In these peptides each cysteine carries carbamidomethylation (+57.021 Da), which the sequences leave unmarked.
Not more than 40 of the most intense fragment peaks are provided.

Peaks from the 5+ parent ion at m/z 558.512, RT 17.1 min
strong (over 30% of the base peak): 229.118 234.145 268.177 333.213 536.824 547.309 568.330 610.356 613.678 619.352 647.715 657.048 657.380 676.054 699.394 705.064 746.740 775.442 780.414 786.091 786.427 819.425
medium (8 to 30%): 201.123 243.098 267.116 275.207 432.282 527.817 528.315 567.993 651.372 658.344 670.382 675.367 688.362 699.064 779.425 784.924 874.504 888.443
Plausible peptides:
#1 KRPAPPRPATFPTRQPGLGSQDVVSK picked at isotope +1 | 90%
Mods: none | Calculated monoisotopic mass: 2786.5304 Da | Explained intensity: 67% | Bonds covered: 12 of 25 | Precursor neutral mass: 2787.524 Da (M+1 peak)
Peak identities: y2 at 234.15 | b2-NH3 at 268.18 | y3 at 333.21 | y4 at 432.28 | b10-H2O 2+ at 527.82 | b10-NH3 2+ at 528.32 | b10 2+ at 536.82 | y5 at 547.31 | b15 3+ at 567.99 | b15 3+ isotope at 568.33 | b11 2+ at 610.36 | b17 3+ at 619.35 | b18 3+ at 657.05 | b18 3+ isotope at 657.38 | y6-NH3 at 658.34 | y6 at 675.37 | b19 3+ at 676.05 | b20 3+ at 705.06 | y21 3+ at 746.74 | y15 2+ at 784.92 | b22 3+ at 786.09 | b22 3+ isotope at 786.43 | y8 at 819.43

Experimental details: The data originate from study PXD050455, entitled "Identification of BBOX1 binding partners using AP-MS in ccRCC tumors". In terms of species, the sample is from Homo sapiens. Conditions of this sample: material: cell-derived xenograft tumor; extract: HA-agarose immunoprecipitate, tryptic digest. Proteins were cut into peptides with trypsin. Note that the data were acquired on Q Exactive HF with HCD fragmentation.